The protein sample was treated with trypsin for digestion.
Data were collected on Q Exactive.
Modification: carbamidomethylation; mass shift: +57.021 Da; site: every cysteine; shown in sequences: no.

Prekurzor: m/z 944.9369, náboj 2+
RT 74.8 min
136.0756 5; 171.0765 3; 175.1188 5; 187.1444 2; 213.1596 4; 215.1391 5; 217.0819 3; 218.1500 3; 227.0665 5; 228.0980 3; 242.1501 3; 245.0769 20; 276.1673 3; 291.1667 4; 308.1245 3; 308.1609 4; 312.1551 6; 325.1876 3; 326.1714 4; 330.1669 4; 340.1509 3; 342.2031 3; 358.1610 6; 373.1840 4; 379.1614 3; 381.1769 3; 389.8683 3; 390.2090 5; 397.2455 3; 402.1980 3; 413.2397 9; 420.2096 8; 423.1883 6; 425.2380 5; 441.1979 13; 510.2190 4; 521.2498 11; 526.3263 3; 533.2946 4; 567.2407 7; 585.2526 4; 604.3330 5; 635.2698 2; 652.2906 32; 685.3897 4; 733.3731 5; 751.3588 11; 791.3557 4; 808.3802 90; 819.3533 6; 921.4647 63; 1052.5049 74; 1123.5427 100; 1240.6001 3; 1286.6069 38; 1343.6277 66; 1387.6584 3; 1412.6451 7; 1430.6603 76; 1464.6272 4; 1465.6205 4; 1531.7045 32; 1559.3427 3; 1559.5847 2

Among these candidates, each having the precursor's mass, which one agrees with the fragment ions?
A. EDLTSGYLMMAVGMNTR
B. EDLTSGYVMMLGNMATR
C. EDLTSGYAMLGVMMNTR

Select C (EDLTSGYAMLGVMMNTR).

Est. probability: 0.99
Fragment assignments: {"175.1188": "y1", "276.1673": "y2", "390.2090": "y3", "521.2498": "y4", "652.2906": "y5", "751.3588": "y6", "808.3802": "y7", "921.4647": "y8", "1052.5049": "y9", "1123.5427": "y10", "1286.6069": "y11", "1343.6277": "y12", "1430.6603": "y13", "1531.7045": "y14", "245.0769": "b2", "358.1610": "b3", "373.1840": "y3-NH3", "635.2698": "y5-NH3", "791.3557": "y7-NH3", "1412.6451": "y13-H2O", "227.0665": "b2-H2O", "340.1509": "b3-H2O", "441.1979": "b4-H2O", "585.2526": "b6-H2O", "819.3533": "b8-H2O", "217.0819": "a2", "330.1669": "a3", "187.1444": "internal LT-CO", "215.1391": "internal LT", "308.1245": "internal SGY", "379.1614": "internal SGYA", "136.0756": "immonium Y"}